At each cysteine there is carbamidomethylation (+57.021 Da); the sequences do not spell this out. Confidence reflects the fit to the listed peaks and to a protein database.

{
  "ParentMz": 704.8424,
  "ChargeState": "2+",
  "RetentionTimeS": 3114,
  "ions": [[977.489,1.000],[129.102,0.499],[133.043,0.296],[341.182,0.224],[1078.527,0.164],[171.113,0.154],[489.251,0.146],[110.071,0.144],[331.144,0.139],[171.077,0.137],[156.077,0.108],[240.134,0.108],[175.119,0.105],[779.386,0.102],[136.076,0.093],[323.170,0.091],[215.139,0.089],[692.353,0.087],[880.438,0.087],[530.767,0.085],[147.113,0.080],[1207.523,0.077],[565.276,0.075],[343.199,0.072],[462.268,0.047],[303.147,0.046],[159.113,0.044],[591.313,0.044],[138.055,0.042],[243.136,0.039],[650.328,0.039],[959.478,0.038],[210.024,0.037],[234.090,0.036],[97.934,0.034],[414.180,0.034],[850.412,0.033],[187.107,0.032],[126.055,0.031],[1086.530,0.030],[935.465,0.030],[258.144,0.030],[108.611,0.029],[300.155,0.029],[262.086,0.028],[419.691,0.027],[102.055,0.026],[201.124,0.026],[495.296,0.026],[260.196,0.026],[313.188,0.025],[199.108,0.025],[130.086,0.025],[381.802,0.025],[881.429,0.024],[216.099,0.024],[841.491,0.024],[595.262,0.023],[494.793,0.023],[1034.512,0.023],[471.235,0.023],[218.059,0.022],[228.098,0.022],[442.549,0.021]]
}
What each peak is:
175.119 → y(1)
462.268 → y(4)
591.313 → y(5)
692.353 → y(6)
779.386 → y(7)
880.438 → y(8)
977.489 → y(9)
489.251 → y(9)^2
1078.527 → y(10)
171.113 → b(2)
331.144 → b(3)
959.478 → y(9)-H2O
530.767 → y(10)-H2O^2
414.180 → b(4)-H2O
303.147 → a(3)
199.108 → int(TP)
201.124 → int(SI)
218.059 → int(GC)
234.090 → int(CT-CO)
262.086 → int(CT)
300.155 → int(TPT)
102.055 → imm. E
133.043 → imm. C(cam)
Peptide candidates:
1. LGCTPTSTESSIR: confident
Chemical formula: C56H97N17O23S | Error: +2.7 ppm | Intensity explained: 51% | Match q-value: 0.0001 | Source protein: Protein kinase C (NEMVEDRAFT_v1g245970, A7SL27) | Taxon: Nematostella vectensis

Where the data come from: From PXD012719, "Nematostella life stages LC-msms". organism=Nematostella vectensis. The enzyme used for digestion was trypsin. MS2 spectra: HCD, acquired on Q Exactive.